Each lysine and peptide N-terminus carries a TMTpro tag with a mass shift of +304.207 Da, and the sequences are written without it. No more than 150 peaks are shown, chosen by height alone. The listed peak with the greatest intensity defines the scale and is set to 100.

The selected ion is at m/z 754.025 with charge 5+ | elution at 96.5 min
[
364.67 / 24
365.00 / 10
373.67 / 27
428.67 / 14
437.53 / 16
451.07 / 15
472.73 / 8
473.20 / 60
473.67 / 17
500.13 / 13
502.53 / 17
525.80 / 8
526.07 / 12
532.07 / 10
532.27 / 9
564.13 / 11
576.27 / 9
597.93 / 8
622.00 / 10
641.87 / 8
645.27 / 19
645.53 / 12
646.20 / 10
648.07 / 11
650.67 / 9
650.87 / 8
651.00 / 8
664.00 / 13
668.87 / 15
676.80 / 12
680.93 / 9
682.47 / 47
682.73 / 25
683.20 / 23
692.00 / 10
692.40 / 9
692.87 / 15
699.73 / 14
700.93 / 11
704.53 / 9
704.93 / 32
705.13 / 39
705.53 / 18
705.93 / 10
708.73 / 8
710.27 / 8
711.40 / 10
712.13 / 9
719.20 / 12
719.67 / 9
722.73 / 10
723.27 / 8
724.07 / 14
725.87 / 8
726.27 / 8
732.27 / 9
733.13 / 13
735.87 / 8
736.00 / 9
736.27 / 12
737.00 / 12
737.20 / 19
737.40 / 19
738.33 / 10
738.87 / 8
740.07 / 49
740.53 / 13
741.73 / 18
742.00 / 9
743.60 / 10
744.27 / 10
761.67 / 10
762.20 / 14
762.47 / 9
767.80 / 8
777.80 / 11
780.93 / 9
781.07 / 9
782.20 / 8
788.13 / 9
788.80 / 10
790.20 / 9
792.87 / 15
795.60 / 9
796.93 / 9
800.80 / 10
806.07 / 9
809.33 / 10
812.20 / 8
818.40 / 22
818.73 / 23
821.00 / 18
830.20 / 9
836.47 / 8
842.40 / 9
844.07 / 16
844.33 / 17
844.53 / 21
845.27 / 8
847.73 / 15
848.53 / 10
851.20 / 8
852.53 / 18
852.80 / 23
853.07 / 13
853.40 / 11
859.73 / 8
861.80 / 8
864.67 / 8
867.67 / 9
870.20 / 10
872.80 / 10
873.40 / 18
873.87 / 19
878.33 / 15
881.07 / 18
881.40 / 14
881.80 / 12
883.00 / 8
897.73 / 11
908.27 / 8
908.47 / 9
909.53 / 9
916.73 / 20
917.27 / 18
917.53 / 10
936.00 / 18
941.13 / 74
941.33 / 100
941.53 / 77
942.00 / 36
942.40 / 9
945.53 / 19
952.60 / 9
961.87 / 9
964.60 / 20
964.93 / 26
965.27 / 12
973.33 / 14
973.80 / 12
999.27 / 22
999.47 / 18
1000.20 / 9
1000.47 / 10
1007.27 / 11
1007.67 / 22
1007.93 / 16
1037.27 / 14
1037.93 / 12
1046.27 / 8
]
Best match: LGGLTQAPGNPVLAVQINQDKNFAFLEFR (fairly high, 90%)
Modifications: only the fixed ones | Elemental formula: C160[13C]14H275N41[15N]4O47 | Calculated monoisotopic mass: 3765.0863 Da | Matched intensity: 6% | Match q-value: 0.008 | Observed mass: 3765.089 Da | Residues the ladder does not order: L1-G3, L4-A7, P8-A24, F25-R29
Fragment assignments:
b3 532.27
y5 711.40
y22^3 941.33
b7 945.53

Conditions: This one is from Homo sapiens. Conditions of this sample: material: pluripotent stem cell chromatin; extract: anti-PCGF3+5 chromatin immunoprecipitation (RIME). Protein digestion was performed with trypsin. Acquisition details: instrument Orbitrap Fusion Lumos, fragmentation CID. The fragment scans are low resolution (about ±0.5 m/z).